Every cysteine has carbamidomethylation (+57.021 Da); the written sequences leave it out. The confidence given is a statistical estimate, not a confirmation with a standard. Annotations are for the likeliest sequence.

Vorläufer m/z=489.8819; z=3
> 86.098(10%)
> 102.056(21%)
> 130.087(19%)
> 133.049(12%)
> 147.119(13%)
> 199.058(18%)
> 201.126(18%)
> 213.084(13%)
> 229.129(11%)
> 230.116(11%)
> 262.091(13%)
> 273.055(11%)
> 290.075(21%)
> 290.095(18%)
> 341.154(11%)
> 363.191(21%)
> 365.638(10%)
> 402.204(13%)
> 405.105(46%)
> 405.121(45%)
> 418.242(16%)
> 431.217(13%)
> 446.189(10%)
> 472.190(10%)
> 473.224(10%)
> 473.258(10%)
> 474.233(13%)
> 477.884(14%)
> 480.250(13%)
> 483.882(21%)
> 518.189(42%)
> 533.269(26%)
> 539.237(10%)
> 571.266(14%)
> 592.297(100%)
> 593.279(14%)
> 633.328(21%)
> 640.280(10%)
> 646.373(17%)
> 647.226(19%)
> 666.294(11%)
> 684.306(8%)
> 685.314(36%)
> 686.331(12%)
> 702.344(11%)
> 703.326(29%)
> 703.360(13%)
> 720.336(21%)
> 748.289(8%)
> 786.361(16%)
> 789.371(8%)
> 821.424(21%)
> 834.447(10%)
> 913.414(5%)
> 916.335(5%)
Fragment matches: 363.191 (y(3) +SEK), 592.297 (y(5) +TQ), 720.336 (y(6) +Q), 290.075 (b(2) +CE), 405.105 (b(3) +D), 518.189 (b(4) +L), 647.226 (b(5) +E), 748.289 (b(6) +T), 130.087 (y(1)-NH3), 473.224 (y(4)-H2O), 702.344 (y(6)-H2O), 703.326 (y(6)-NH3), 402.204 (y(7)-H2O++), 262.091 (a(2)), 483.882 (p-H2O+++), 446.189 (int. TQSE), 86.098 (immonium L/I)
Proposed peptides:
- CEDLETQTQSEK, probability 99%
Modifications: only the fixed ones | Theoretical neutral mass: 1466.6195 Da | Precursor error: +3.0 ppm | Share of listed intensity explained: 43% | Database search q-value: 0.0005 | Species: Homo sapiens | Measured neutral mass: 1466.624 Da

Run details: The sample derives from Homo sapiens. Experimental condition: strain: induced pluripotent stem cell line 606A1, passage 46; material: cell lysate. The proteins underwent trypsin digestion. The instrument used was TripleTOF 5600.